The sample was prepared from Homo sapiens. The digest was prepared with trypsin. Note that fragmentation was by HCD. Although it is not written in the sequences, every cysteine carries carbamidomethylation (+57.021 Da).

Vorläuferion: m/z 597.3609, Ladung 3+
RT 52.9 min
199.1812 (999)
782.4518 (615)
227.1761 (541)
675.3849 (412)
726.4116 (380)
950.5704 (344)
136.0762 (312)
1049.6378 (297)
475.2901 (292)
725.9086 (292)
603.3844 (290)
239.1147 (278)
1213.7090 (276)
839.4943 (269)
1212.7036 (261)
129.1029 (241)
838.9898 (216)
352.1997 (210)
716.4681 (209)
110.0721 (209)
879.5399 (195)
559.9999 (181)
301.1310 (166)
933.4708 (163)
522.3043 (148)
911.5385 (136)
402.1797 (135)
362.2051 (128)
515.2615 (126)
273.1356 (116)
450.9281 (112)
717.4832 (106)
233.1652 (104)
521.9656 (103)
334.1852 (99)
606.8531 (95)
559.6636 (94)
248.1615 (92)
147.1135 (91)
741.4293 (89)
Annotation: 110.0721 (imm. H); 129.1029 (y1-H2O); 136.0762 (imm. Y); 147.1135 (y1); 199.1812 (a2); 227.1761 (b2); 239.1147 (int(TH)); 248.1615 (y2); 273.1356 (int(HY-CO)); 301.1310 (int(HY)); 352.1997 (int(LTH)); 362.2051 (y3); 402.1797 (int(THY)); 475.2901 (y4); 515.2615 (int(LTHY)); 559.6636 (y14^3+); 559.9999 (y14^3+ isotope); 603.3844 (y5); 606.8531 (y10^2+); 675.3849 (y11^2+); 716.4681 (y6); 725.9086 (y12^2+); 726.4116 (y12^2+ isotope); 741.4293 (b6); 782.4518 (y13^2+); 838.9898 (y14^2+); 839.4943 (y14^2+ isotope); 879.5399 (y7); 911.5385 (b8); 950.5704 (y8); 1049.6378 (y9); 1212.7036 (y10); 1213.7090 (y10 isotope)
Putative IDs:
1. LLLTHYVAYLKLNTK - 99%
Mods: none
Chemical formula: C86H140N20O21
Precursor mass error: +6.0 ppm
Share of listed intensity explained: 91%
Organism: Homo sapiens
Measured neutral mass: 1789.061 Da
Stretches of unproven order: none